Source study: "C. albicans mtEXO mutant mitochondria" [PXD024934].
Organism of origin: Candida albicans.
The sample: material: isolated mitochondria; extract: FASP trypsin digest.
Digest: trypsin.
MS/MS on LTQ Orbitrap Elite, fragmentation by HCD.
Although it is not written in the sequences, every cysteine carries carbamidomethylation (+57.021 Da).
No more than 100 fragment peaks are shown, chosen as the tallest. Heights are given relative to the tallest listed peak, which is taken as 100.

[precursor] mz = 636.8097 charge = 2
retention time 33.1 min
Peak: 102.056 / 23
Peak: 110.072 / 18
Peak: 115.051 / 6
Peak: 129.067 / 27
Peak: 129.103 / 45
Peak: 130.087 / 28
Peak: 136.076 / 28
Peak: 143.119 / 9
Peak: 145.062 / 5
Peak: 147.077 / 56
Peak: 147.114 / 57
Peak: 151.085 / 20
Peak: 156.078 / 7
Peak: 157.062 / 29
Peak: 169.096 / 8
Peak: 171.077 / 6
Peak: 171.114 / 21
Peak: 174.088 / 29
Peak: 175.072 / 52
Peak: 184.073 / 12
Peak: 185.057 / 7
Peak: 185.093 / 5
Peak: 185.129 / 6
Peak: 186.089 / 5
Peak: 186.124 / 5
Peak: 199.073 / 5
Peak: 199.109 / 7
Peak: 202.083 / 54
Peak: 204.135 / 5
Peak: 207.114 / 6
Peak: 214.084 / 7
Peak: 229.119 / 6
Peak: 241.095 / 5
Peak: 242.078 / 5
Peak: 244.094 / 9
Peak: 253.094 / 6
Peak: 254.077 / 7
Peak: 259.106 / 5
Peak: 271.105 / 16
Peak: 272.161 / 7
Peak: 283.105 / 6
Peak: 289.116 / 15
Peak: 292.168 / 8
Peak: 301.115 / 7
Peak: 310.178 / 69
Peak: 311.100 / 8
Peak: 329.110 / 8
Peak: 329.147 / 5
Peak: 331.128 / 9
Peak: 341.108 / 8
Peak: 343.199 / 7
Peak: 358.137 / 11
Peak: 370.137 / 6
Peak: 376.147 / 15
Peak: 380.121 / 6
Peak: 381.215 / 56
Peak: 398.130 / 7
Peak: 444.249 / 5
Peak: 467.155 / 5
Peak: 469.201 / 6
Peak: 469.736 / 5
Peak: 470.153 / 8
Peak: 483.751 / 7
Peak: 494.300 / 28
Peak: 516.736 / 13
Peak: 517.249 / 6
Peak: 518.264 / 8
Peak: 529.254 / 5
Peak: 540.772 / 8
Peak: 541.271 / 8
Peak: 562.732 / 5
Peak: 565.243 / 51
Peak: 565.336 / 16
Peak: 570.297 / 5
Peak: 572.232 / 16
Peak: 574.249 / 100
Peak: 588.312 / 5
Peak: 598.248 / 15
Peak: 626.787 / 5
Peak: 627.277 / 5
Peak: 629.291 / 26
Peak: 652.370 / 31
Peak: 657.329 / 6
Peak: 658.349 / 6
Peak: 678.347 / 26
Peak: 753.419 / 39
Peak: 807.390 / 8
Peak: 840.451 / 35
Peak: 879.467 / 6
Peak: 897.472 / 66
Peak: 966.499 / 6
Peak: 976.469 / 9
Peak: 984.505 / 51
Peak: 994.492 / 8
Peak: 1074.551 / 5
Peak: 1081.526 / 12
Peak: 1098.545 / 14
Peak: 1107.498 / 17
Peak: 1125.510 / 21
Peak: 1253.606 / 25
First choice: SSNSGSTSALAYK, probability 99%
Modifications: none | Calculated mass: 1271.5994 Da | Share of listed intensity explained: 57% | Cleavages seen: 11 of 12 | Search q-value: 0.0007 | Protein: Acetolactate synthase regulatory subunit (ILV6, A0A1D8PLB7) | Taxon: Candida albicans | Observed mass: 1271.605 Da | Cleavage: one end was not made by the enzyme | Order taken from the database: none
Fragment matches:
* 129.10 = y1-H2O
* 130.09 = y1-NH3
* 136.08 = Y immonium
* 145.06 = int(SG)
* 147.08 = a2
* 147.11 = y1
* 157.06 = b2-H2O
* 174.09 = int(SN-CO)
* 175.07 = b2
* 184.07 = int(SN-H2O)
* 185.13 = int(AL)
* 202.08 = int(SN)
* 241.10 = int(NSG-H2O)
* 259.11 = int(NSG)
* 271.11 = b3-H2O
* 272.16 = int(SAL)
* 289.12 = b3
* 292.17 = y2-H2O
* 310.18 = y2
* 343.20 = int(SALA)
* 358.14 = b4-H2O
* 376.15 = b4
* 381.22 = y3
* 483.75 = y10-H2O 2+
* 494.30 = y4
* 540.77 = y11-H2O 2+
* 541.27 = y11-H2O 2+ M+1
* 565.34 = y5
* 652.37 = y6
* 753.42 = y7
* 840.45 = y8
* 879.47 = y9-H2O
* 897.47 = y9
* 966.50 = y10-H2O
* 984.51 = y10
* 1081.53 = y11-NH3
* 1098.55 = y11